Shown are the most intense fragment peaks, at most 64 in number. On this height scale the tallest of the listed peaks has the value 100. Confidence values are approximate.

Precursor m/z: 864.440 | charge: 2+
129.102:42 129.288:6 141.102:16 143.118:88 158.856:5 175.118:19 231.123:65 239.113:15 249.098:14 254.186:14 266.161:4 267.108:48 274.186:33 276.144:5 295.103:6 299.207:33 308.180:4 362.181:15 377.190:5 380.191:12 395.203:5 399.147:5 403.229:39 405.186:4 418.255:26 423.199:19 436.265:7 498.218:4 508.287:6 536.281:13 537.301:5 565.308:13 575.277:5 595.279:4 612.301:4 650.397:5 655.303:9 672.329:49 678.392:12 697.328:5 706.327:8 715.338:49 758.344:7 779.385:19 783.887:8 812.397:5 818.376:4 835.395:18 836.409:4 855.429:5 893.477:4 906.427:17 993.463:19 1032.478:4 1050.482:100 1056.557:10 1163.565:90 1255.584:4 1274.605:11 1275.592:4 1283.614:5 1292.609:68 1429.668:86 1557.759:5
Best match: (cam)-IKHEIGSAYPGDEVR (probable, 85%)
Monoisotopic mass: 1726.8638 Da; Bond coverage: 13 of 14; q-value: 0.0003; Source protein: Cell shape-determining protein MreB (mreB, P0A9X4); Location: 218-232; Protein's organism: Escherichia coli; Stretches of unproven order: G11-D12
Labelled peaks:
a1: 143.118
y1: 175.118
int(HE-28): 239.113
int(HE-18): 249.098
int(KH): 266.161
int(HE): 267.108
y2: 274.186
b2: 299.207
int(HEI-18): 362.181
int(KHE-18): 377.190
int(HEI): 380.191
int(KHE): 395.203
int(PGDE): 399.147
y3: 403.229
b3-18: 418.255
b3: 436.265
int(PGDEV): 498.218
int(KHEI): 508.287
b4: 565.308
y5: 575.277
a5: 650.397
y6-17: 655.303
y6: 672.329
b5: 678.392
y13-18(2+): 706.327
y13(2+): 715.338
y14(2+): 779.385
y7: 835.395
p-18(2+): 855.429
b8: 893.477
y8: 906.427
y9: 993.463
y10-18: 1032.478
y10: 1050.482
y11: 1163.565
y12-18: 1274.605
y12-17: 1275.592
y12: 1292.609
y13: 1429.668
y14: 1557.759

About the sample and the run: Biological source: Escherichia coli. Proteolysis was carried out with trypsin. Spectra from Q Exactive, fragmentation method HCD.